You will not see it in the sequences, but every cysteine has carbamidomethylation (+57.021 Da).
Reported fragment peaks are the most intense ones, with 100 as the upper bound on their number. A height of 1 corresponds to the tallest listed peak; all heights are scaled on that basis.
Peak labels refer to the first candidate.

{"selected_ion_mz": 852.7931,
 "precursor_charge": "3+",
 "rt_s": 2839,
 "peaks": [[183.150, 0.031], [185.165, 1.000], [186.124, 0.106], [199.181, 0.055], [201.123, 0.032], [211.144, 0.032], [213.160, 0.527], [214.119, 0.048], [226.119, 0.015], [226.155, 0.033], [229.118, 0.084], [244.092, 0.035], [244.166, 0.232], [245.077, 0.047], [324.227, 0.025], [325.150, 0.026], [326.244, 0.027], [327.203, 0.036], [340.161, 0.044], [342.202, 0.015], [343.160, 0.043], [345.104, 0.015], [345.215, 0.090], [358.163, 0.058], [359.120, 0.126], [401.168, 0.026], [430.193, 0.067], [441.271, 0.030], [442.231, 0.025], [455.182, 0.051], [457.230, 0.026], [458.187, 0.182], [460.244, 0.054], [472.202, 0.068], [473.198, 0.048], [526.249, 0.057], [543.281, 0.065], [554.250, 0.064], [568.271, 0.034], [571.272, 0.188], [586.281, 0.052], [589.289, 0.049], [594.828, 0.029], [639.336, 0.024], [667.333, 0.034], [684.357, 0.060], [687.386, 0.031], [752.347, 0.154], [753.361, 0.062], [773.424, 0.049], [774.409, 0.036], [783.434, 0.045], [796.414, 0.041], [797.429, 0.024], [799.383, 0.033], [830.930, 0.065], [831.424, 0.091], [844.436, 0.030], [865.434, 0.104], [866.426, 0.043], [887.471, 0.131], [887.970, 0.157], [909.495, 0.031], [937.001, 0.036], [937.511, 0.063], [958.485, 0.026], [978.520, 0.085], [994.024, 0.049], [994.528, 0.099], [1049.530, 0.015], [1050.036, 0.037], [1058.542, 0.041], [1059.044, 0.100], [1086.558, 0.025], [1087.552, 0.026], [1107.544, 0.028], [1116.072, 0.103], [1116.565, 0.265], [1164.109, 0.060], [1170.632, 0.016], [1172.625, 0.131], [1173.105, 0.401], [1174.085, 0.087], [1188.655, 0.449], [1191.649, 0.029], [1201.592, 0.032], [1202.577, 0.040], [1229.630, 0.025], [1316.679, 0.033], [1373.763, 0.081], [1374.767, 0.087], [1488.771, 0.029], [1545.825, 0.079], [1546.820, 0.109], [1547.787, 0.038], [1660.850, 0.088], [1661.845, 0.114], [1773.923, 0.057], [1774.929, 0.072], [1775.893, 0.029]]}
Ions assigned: 183.150 internal PL-CO, 185.165 a2, 186.124 internal GK, 201.123 internal ID-CO, 211.144 internal PL, 213.160 b2, 214.119 internal NV, 226.155 y2-H2O, 229.118 internal ID, 244.092 internal EN, 244.166 y2, 245.077 internal DE, 324.227 internal PLL, 325.150 internal ENV-H2O, 326.244 b3, 327.203 y3-H2O, 342.202 internal IID, 343.160 internal ENV, 345.104 internal DGDG, 345.215 y3, 358.163 internal IDE, 359.120 internal DEN, 401.168 internal IDGD, 441.271 b4, 442.231 y4-H2O, 458.187 internal DENV, 460.244 y4, 472.202 internal IDEN, 571.272 y5-H2O, 589.289 y5, 594.828 y10 2+, 667.333 b6-NH3, 684.357 b6, 687.386 y12 2+, 752.347 y6, 773.424 y14 2+, 783.434 b7, 830.930 y15 2+, 831.424 y15 2+ isotope, 865.434 y7, 887.471 y16 2+, 887.970 y16 2+ isotope, 937.001 y17 2+, 978.520 y8, 994.024 y18 2+, 994.528 b9-NH3, 1049.530 y19-H2O 2+, 1050.036 y19-NH3 2+, 1058.542 y19 2+, 1059.044 y19 2+ isotope, 1107.544 y20-NH3 2+, 1116.072 y20 2+, 1116.565 y20 2+ isotope, 1164.109 y21-NH3 2+, 1170.632 y10-H2O, 1188.655 y10, 1373.763 y12, 1374.767 y12 isotope, 1488.771 y13, 1545.825 y14, 1546.820 y14 isotope, 1660.850 y15, 1661.845 y15 isotope, 1773.923 y16, 1774.929 y16 isotope
Putative peptide: VIIDENVIDGDGKPLLIYEDTPK
Conf.: 0.99
Modified residues: none; Monoisotopic mass: 2555.3371 Da; Precursor error: +8.0 ppm; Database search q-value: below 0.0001; Precursor neutral mass: 2555.357 Da; Order not fixed by the main ion series: V1-I2, G12-K13, P14-L15, P22-K23

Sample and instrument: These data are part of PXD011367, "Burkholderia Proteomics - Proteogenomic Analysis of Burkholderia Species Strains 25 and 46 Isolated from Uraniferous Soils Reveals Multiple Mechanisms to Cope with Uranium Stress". The biological material was derived from Burkholderia sp. H5.7(2011). Experimental condition: strain: SRS-46; genome: SAMN08567954; material: cells; treatment: untreated (no uranium); dose: 0 µM uranium; time: 1 day; medium: 4 M medium with 0.04% yeast extract. The digestion used trypsin. MS instrument: Q Exactive.